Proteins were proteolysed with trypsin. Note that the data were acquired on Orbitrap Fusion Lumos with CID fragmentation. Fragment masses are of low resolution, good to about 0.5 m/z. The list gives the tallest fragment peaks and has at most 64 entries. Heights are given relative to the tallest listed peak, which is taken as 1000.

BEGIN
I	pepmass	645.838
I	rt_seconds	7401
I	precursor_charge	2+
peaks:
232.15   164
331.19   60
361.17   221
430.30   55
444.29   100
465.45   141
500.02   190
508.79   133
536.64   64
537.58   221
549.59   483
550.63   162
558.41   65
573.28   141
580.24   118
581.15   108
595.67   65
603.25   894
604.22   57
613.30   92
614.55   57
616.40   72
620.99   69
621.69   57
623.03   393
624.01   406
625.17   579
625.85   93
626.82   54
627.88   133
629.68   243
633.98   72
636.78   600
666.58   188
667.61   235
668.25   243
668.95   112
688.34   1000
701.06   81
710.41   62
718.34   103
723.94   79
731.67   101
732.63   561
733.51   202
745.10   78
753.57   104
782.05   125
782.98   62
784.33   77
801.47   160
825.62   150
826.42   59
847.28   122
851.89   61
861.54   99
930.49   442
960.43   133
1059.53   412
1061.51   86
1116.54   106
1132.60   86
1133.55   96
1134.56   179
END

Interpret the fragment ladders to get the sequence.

A neutral mass of 1289.661 Da follows from the precursor at m/z 645.838 with charge 2+.

y ladder from the C-terminus, baseline water + proton = 19.018:
y2 232.15: +213.13 = a gap that may be G + R, or N + V (this step gives no order)
y3 361.17: +129.02 = E
y5 603.25: +242.08 = a gap that may be E + L/I, or N + Q (this step gives no order)
y6 718.34: +115.09 = D
y7 847.28: +128.94 = E
y8 960.43: +113.15 = L/I
Taking the last y ion from MH+ leaves 330.24 = T with the terminal +229.16

The b-ion series, read from the N-terminus, with a start of 1.007 (one proton):
b1 331.19: +330.18 = T with the terminal +229.16
b2 444.29: +113.10 = L/I
b3 573.28: +128.99 = E
b4 688.34: +115.06 = D
b5 801.47: +113.13 = L/I
b6 930.49: +129.02 = E
b7 1059.53: +129.04 = E
b8 1116.54: +57.01 = G
From the last b ion to the whole peptide (MH+ - H2O): 156.12 = R

Calculated mass 1289.667 Da; matched peptide (+229.16)-TLEDLEEGR. The masses do not tell L from I, so that choice is not read from the ladders.

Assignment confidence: firm, 99%
Matched peaks: 232.15 y2; 331.19 b1; 361.17 y3; 444.29 b2; 573.28 b3; 603.25 y5; 604.22 y5 isotope; 636.78 precursor-H2O²⁺; 688.34 b4; 718.34 y6; 801.47 b5; 847.28 y7; 930.49 b6; 960.43 y8; 1059.53 b7; 1116.54 b8